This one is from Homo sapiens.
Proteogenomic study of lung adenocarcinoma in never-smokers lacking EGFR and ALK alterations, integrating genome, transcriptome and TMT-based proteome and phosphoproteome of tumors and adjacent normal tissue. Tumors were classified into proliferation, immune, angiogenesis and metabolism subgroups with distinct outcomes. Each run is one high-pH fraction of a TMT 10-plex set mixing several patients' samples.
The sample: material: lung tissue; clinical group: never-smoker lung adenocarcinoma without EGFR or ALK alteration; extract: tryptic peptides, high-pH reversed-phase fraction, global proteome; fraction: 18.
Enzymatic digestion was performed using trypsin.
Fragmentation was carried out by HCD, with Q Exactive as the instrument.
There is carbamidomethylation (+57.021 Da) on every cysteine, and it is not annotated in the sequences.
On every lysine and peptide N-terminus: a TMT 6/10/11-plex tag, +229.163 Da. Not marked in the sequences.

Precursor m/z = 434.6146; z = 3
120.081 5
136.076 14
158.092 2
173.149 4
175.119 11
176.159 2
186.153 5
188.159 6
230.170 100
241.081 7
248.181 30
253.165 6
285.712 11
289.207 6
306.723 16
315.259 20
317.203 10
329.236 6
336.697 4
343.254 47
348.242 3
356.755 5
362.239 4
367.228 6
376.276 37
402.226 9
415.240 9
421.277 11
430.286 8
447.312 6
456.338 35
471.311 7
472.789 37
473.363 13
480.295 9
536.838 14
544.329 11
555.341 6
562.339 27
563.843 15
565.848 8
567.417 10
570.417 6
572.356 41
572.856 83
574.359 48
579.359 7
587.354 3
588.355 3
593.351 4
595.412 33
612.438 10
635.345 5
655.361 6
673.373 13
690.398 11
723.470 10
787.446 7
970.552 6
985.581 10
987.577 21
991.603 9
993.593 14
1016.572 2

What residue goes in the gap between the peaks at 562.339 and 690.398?
Gap of 128.059 observed, consistent with residue mass 128.059 for glutamine (Q).

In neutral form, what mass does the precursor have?
1300.822 Da, found by subtracting 1.00728 from the m/z and multiplying the difference by 3.

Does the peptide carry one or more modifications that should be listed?
Negative.

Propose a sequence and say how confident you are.
- LLRQEGK, 0.95

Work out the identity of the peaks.
whole tag at 230.170 | b3²⁺ at 306.723 | a1 at 315.259 | y4-H2O²⁺ at 336.697 | b1 at 343.254 | b4-NH3²⁺ at 362.239 | y1 at 376.276 | y5-NH3²⁺ at 415.240 | b2 at 456.338 | y6²⁺ at 480.295 | y3-H2O at 544.329 | y3 at 562.339 | b3-NH3 at 595.412 | b3 at 612.438 | y4-NH3 at 673.373 | y4 at 690.398 | b4-NH3 at 723.470

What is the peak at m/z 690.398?
The peak at m/z 690.398 comes from y4, that is, the last 4 residues (QEGK), charge 1+.